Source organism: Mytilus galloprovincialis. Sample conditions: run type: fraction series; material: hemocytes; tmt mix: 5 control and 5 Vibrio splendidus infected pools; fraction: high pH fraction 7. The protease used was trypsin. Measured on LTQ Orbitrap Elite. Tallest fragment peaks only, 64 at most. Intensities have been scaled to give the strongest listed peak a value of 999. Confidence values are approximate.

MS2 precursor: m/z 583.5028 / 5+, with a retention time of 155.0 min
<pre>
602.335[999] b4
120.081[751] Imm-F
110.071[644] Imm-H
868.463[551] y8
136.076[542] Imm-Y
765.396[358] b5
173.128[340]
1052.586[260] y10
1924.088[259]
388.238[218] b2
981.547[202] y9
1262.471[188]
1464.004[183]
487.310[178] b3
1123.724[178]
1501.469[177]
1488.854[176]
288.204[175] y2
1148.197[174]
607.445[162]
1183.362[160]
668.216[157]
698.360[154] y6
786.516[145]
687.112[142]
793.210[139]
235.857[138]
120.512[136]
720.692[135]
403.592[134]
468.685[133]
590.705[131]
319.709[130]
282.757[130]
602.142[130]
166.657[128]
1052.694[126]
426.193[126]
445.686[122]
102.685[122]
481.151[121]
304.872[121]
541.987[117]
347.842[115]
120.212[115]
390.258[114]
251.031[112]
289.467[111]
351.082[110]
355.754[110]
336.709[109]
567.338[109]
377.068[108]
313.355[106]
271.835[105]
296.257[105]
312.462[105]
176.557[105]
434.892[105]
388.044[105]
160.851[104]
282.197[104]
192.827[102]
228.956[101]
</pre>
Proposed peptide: [TMT6plex]-TGVDYFTVAAHEFGHALGLGHSEIR, 0.90
Modifications: a TMT 6/10/11-plex tag on the N-terminus; Calculated monoisotopic mass: 2912.4772 Da; Mass error: +0.1 ppm; Backbone bonds with an ion: 9 of 24; Observed mass: 2912.478 Da